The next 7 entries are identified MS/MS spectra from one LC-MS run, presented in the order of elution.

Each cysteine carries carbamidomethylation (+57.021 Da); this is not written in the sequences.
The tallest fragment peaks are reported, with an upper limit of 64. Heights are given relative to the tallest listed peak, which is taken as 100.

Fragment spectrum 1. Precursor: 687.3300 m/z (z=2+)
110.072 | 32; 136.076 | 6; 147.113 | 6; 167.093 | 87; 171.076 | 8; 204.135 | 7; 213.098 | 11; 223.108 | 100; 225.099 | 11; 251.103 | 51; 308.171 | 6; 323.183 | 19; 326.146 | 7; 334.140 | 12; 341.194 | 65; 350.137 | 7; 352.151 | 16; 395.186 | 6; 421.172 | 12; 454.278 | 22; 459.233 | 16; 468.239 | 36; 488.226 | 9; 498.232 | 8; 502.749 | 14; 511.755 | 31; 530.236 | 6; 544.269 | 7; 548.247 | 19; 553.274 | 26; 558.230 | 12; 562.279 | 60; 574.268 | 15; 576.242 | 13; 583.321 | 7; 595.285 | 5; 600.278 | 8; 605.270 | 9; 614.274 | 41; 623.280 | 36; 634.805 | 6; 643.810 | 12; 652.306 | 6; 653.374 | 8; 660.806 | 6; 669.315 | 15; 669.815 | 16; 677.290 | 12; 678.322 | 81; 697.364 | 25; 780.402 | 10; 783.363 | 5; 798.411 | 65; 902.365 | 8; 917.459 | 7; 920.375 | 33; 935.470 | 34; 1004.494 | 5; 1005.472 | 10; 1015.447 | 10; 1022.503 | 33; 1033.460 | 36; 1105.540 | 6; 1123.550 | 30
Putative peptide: SYTSHTNEIHKG (99%)
PTMs: none
Monoisotopic mass: 1372.6371 Da
Share of listed intensity explained: 75%
Bond coverage: 10 of 11
Ion assignments: 204.135 [y2] | 341.194 [y3] | 454.278 [y4] | 583.321 [y5] | 697.364 [y6] | 798.411 [y7] | 935.470 [y8] | 468.239 [y8²⁺] | 1022.503 [y9] | 511.755 [y9²⁺] | 1123.550 [y10] | 562.279 [y10²⁺] | 643.810 [y11²⁺] | 251.103 [b2] | 352.151 [b3] | 576.242 [b5] | 677.290 [b6] | 920.375 [b8] | 1033.460 [b9] | 323.183 [y3-H2O] | 780.402 [y7-H2O] | 917.459 [y8-H2O] | 459.233 [y8-H2O²⁺] | 1004.494 [y9-H2O] | 1005.472 [y9-NH3] | 502.749 [y9-H2O²⁺] | 1105.540 [y10-H2O] | 553.274 [y10-H2O²⁺] | 634.805 [y11-H2O²⁺] | 334.140 [b3-H2O] | 421.172 [b4-H2O] | 558.230 [b5-H2O] | 902.365 [b8-H2O] | 1015.447 [b9-H2O] | 223.108 [a2] | 548.247 [a5] | 678.322 [prec-H2O²⁺] | 225.099 [int(SH)] | 326.146 [int(TSH)] | 110.072 [immonium H] | 136.076 [immonium Y]

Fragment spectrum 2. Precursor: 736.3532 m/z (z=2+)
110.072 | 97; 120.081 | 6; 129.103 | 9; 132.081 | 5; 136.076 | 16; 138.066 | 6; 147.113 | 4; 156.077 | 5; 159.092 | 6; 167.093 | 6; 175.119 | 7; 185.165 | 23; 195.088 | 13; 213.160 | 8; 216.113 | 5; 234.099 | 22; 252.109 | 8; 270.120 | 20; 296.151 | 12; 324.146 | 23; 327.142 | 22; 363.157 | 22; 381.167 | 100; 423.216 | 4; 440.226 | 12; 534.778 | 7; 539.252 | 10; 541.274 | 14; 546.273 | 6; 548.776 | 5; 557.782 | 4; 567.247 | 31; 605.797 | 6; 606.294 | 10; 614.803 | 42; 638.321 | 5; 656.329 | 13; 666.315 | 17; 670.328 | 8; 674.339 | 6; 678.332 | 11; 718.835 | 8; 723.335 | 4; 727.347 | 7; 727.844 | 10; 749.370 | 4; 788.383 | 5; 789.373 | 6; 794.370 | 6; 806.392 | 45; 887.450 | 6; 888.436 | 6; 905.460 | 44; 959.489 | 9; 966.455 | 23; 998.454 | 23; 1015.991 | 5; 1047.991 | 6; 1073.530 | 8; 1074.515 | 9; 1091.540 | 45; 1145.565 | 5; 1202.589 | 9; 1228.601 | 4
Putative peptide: GWHWVGAHTLGHN (99%)
PTMs: none
Monoisotopic mass: 1470.6905 Da
Share of listed intensity explained: 76%
Bond coverage: 11 of 12
Ion assignments: 270.120 [y2] | 327.142 [y3] | 440.226 [y4] | 541.274 [y5] | 678.332 [y6] | 749.370 [y7] | 806.392 [y8] | 905.460 [y9] | 1091.540 [y10] | 546.273 [y10²⁺] | 1228.601 [y11] | 614.803 [y11²⁺] | 381.167 [b3] | 567.247 [b4] | 666.315 [b5] | 723.335 [b6] | 794.370 [b7] | 1145.565 [b10] | 1202.589 [b11] | 670.328 [b12²⁺] | 252.109 [y2-H2O] | 788.383 [y8-H2O] | 887.450 [y9-H2O] | 888.436 [y9-NH3] | 1073.530 [y10-H2O] | 1074.515 [y10-NH3] | 605.797 [y11-H2O²⁺] | 606.294 [y11-NH3²⁺] | 363.157 [b3-H2O] | 216.113 [a2] | 539.252 [a4] | 638.321 [a5] | 727.347 [prec-H2O²⁺] | 727.844 [prec-NH3²⁺] | 167.093 [int(GH-CO)] | 195.088 [int(GH)] | 296.151 [int(WH-CO)] | 324.146 [int(WH)] | 423.216 [int(HWV)] | 110.072 [immonium H] | 159.092 [immonium W]

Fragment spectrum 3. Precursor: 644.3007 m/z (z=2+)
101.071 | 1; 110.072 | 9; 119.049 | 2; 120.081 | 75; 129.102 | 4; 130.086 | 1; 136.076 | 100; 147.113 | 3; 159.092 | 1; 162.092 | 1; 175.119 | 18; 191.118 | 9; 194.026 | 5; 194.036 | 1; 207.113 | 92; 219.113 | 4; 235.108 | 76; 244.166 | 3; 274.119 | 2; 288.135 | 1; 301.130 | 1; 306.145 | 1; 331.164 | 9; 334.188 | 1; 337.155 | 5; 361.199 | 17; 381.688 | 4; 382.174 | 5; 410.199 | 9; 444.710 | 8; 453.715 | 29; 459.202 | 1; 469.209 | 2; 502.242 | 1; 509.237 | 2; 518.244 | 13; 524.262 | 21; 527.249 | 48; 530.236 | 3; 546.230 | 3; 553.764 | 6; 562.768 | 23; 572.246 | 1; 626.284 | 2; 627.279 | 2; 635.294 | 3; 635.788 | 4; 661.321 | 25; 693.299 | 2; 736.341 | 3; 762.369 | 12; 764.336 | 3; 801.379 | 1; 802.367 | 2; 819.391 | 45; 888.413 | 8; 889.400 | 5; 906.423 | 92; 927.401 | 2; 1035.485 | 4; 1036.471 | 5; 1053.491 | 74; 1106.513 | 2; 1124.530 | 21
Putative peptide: YAFSGTHYWR (99%)
PTMs: none
Monoisotopic mass: 1286.5833 Da
Share of listed intensity explained: 94%
Bond coverage: 9 of 9
Ion assignments: 175.119 [y1] | 361.199 [y2] | 524.262 [y3] | 661.321 [y4] | 762.369 [y5] | 381.688 [y5²⁺] | 819.391 [y6] | 410.199 [y6²⁺] | 906.423 [y7] | 453.715 [y7²⁺] | 1053.491 [y8] | 527.249 [y8²⁺] | 1124.530 [y9] | 562.768 [y9²⁺] | 235.108 [b2] | 382.174 [b3] | 469.209 [b4] | 627.279 [b6] | 764.336 [b7] | 927.401 [b8] | 801.379 [y6-H2O] | 802.367 [y6-NH3] | 888.413 [y7-H2O] | 889.400 [y7-NH3] | 444.710 [y7-H2O²⁺] | 1035.485 [y8-H2O] | 1036.471 [y8-NH3] | 518.244 [y8-H2O²⁺] | 1106.513 [y9-H2O] | 553.764 [y9-H2O²⁺] | 207.113 [a2] | 736.341 [a7] | 635.294 [prec-H2O²⁺] | 635.788 [prec-NH3²⁺] | 191.118 [int(AF-CO)] | 219.113 [int(AF)] | 288.135 [int(AFS-H2O)] | 301.130 [int(HY)] | 306.145 [int(AFS)] | 459.202 [int(GTHY)] | 110.072 [immonium H] | 120.081 [immonium F] | 136.076 [immonium Y] | 159.092 [immonium W]

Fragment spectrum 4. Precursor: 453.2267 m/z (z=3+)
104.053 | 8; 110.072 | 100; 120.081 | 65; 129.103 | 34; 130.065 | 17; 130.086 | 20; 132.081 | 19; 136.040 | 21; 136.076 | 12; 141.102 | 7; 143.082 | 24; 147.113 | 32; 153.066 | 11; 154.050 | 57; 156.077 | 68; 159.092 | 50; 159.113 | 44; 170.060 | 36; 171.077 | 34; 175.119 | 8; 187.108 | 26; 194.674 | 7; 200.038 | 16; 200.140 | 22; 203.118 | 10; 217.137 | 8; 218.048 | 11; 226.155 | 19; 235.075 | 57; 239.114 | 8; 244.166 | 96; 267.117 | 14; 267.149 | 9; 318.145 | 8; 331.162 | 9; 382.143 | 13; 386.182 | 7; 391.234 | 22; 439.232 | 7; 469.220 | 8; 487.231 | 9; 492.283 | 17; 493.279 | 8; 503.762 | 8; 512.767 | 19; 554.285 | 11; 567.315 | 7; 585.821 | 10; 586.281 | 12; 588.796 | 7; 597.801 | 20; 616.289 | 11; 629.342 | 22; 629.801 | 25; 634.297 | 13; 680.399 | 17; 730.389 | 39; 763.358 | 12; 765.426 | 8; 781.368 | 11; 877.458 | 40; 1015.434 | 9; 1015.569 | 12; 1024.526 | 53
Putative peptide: VSM[Oxidation]FFTHTFPK (99%)
PTMs: oxidation on M3
Monoisotopic mass: 1356.6536 Da
Share of listed intensity explained: 58%
Bond coverage: 10 of 10
Ion assignments: 147.113 [y1] | 244.166 [y2] | 391.234 [y3] | 492.283 [y4] | 629.342 [y5] | 730.389 [y6] | 877.458 [y7] | 439.232 [y7²⁺] | 1024.526 [y8] | 512.767 [y8²⁺] | 586.281 [y9²⁺] | 629.801 [y10²⁺] | 187.108 [b2] | 129.103 [y1-H2O] | 130.086 [y1-NH3] | 226.155 [y2-H2O] | 503.762 [y8-H2O²⁺] | 554.285 [y9-CH4SO²⁺] | 597.801 [y10-CH4SO²⁺] | 159.113 [a2] | 235.075 [int(SM[Oxidation])] | 239.114 [int(TH)] | 382.143 [int(SM[Oxidation]F)] | 386.182 [int(FTH)] | 487.231 [int(FTHT)] | 104.053 [immonium M] | 110.072 [immonium H] | 120.081 [immonium F]

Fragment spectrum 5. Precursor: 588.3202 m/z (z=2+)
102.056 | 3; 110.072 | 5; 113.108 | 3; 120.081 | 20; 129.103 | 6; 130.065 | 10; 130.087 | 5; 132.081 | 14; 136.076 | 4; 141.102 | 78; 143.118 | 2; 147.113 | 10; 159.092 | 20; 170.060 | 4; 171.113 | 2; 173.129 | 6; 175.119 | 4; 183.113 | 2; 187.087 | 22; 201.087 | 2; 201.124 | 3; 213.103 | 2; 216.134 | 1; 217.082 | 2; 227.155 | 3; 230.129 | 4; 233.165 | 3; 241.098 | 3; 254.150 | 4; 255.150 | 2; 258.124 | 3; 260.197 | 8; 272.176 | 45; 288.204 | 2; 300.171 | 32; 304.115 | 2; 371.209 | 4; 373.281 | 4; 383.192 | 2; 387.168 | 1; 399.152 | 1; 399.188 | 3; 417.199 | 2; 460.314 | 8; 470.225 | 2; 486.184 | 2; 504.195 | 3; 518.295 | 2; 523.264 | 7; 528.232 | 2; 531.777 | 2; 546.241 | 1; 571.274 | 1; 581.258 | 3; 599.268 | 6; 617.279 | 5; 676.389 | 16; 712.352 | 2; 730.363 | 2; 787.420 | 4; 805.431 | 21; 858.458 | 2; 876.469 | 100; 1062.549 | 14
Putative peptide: LWAESESLLK (99%)
PTMs: none
Monoisotopic mass: 1174.6234 Da
Share of listed intensity explained: 60%
Bond coverage: 8 of 9
Ion assignments: 147.113 [y1] | 260.197 [y2] | 373.281 [y3] | 460.314 [y4] | 676.389 [y6] | 805.431 [y7] | 876.469 [y8] | 1062.549 [y9] | 531.777 [y9²⁺] | 300.171 [b2] | 371.209 [b3] | 129.103 [y1-H2O] | 130.087 [y1-NH3] | 787.420 [y7-H2O] | 858.458 [y8-H2O] | 523.264 [y9-NH3²⁺] | 272.176 [a2] | 173.129 [int(SL-CO)] | 183.113 [int(SL-H2O)] | 201.087 [int(AE)] | 201.124 [int(SL)] | 217.082 [int(ES)] | 230.129 [int(WA-CO)] | 258.124 [int(WA)] | 304.115 [int(SES)] | 387.168 [int(WAE)] | 417.199 [int(SESL)] | 102.056 [immonium E] | 159.092 [immonium W]

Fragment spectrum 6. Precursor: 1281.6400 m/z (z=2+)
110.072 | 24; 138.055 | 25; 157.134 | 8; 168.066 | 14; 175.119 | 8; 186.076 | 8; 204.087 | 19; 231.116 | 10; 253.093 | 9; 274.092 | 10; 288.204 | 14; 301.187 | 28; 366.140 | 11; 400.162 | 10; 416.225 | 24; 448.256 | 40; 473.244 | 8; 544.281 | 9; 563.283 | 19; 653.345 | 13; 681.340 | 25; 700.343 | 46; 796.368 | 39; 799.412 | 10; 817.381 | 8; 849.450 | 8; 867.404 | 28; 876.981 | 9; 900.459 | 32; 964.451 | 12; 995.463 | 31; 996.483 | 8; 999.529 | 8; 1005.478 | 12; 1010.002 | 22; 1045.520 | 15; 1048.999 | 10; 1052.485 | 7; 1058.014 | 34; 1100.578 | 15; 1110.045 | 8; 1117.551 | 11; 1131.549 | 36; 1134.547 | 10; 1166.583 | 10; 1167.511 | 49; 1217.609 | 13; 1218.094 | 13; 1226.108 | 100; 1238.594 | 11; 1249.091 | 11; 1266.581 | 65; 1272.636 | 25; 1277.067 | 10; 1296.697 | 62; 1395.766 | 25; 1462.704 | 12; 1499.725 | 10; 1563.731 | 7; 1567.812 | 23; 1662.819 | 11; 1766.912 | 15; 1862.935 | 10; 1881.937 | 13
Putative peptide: MVLEAHDAQGDVPVTVTVHDFPGK (99%)
PTMs: none
Monoisotopic mass: 2561.2584 Da
Share of listed intensity explained: 68%
Bond coverage: 19 of 23
Ion assignments: 301.187 [y3] | 448.256 [y4] | 563.283 [y5] | 700.343 [y6] | 799.412 [y7] | 900.459 [y8] | 999.529 [y9] | 1100.578 [y10] | 1296.697 [y12] | 1395.766 [y13] | 1567.812 [y15] | 1766.912 [y17] | 1881.937 [y18] | 1010.002 [y19²⁺] | 1045.520 [y20²⁺] | 1110.045 [y21²⁺] | 1166.583 [y22²⁺] | 231.116 [b2] | 473.244 [b4] | 544.281 [b5] | 681.340 [b6] | 796.368 [b7] | 867.404 [b8] | 995.463 [b9] | 1052.485 [b10] | 1167.511 [b11] | 1266.581 [b12] | 1462.704 [b14] | 1662.819 [b16] | 1862.935 [b18] | 1058.014 [b20²⁺] | 1131.549 [b21²⁺] | 653.345 [a6] | 1238.594 [a12] | 1272.636 [prec-H2O²⁺] | 253.093 [int(HD)] | 400.162 [int(HDF)] | 110.072 [immonium H]

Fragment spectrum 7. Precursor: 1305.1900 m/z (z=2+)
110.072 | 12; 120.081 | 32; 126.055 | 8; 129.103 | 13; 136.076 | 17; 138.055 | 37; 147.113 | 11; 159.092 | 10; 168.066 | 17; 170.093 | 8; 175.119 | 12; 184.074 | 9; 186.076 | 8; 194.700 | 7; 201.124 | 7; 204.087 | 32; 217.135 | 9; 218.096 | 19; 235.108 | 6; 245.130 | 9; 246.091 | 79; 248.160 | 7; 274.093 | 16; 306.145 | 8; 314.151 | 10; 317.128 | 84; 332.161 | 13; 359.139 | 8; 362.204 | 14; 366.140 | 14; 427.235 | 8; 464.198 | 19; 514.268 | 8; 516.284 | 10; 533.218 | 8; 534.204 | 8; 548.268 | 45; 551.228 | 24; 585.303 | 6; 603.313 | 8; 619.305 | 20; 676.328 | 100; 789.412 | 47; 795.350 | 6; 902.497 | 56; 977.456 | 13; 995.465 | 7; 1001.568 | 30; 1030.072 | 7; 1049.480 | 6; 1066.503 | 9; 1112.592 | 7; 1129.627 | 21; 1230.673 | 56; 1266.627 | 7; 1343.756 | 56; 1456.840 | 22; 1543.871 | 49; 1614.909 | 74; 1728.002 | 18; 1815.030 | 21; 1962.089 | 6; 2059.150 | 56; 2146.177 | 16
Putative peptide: NMAFSPFSIASLLTQVLLGAGENTK (99%)
PTMs: none
Monoisotopic mass: 2608.3571 Da
Share of listed intensity explained: 83%
Bond coverage: 22 of 24
Ion assignments: 147.113 [y1] | 248.160 [y2] | 362.204 [y3] | 548.268 [y5] | 619.305 [y6] | 676.328 [y7] | 789.412 [y8] | 902.497 [y9] | 1001.568 [y10] | 1129.627 [y11] | 1230.673 [y12] | 1343.756 [y13] | 1456.840 [y14] | 1543.871 [y15] | 1614.909 [y16] | 1728.002 [y17] | 1815.030 [y18] | 1962.089 [y19] | 2059.150 [y20] | 1030.072 [y20²⁺] | 2146.177 [y21] | 246.091 [b2] | 317.128 [b3] | 464.198 [b4] | 551.228 [b5] | 795.350 [b7] | 995.465 [b9] | 1066.503 [b10] | 1266.627 [b12] | 129.103 [y1-H2O] | 1112.592 [y11-NH3] | 533.218 [b5-H2O] | 534.204 [b5-NH3] | 977.456 [b9-H2O] | 1049.480 [b10-NH3] | 218.096 [a2] | 201.124 [int(SI)] | 217.135 [int(PF-CO)] | 235.108 [int(FS)] | 245.130 [int(PF)] | 306.145 [int(AFS)] | 314.151 [int(FSP-H2O)] | 332.161 [int(FSP)] | 516.284 [int(PFSIA)] | 603.313 [int(PFSIAS)] | 120.081 [immonium F]

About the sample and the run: The sample under study is from Homo sapiens. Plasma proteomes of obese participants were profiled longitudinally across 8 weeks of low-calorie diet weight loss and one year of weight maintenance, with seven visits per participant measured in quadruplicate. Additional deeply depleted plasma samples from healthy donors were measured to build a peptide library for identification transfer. Recorded for this sample: material: blood plasma. Precursors were fragmented using HCD.